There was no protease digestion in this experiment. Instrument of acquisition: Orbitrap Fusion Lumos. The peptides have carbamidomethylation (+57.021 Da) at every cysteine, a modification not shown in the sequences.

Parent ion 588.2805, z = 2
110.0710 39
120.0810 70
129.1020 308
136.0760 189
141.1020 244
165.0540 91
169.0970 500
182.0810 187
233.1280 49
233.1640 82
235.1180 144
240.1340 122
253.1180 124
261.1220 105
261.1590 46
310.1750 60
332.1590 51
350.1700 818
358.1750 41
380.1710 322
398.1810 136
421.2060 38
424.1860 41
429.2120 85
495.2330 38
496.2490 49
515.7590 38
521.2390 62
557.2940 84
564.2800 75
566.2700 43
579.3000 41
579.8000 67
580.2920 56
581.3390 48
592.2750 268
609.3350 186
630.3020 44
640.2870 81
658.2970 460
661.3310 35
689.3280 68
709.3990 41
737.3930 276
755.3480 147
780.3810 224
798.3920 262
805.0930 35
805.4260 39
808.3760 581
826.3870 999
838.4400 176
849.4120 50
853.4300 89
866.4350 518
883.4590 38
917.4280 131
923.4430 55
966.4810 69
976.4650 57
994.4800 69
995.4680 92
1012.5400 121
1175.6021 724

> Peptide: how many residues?
Length: 10 residues.

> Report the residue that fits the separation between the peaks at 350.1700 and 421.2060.
A gap of 71.0360 fits alanine (A), residue mass 71.0371.

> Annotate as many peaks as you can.
ion	m/z
H immonium	110.0710
Y immonium	136.0760
PA-CO internal	141.1020
PA internal	169.0970
y1	182.0810
PY-CO internal	233.1280
b2	235.1180
APA internal	240.1340
y2	253.1180
PY internal	261.1220
y3-H2O	332.1590
y3	350.1700
PYP internal	358.1750
b3-H2O	380.1710
b3	398.1810
y4	421.2060
YPY internal	424.1860
PYPA internal	429.2120
b4	495.2330
PYPY internal	521.2390
a5	630.3020
b5-H2O	640.2870
b5	658.2970
PYPYPA internal	689.3280
b6	755.3480
a7	798.3920
b7-H2O	808.3760
b7	826.3870
b8	923.4430
a9	966.4810
b9-H2O	976.4650
b9	994.4800

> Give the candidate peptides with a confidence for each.
HPYPYPAPAY
Certainty: near certain, 99%
Other candidates: none in contention

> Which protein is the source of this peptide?
Lysine-specific demethylase 6B (KDM6B, O15054, Homo sapiens), residues 311 to 320.

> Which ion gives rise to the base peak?
m/z 826.3870 is identified as b7, representing the first 7 residues (HPYPYPA), charge 1+.

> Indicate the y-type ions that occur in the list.
y1, y2, y3 and y4.

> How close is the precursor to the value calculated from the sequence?
The calculated value is m/z 588.2796, and the resulting error is +1.4 ppm.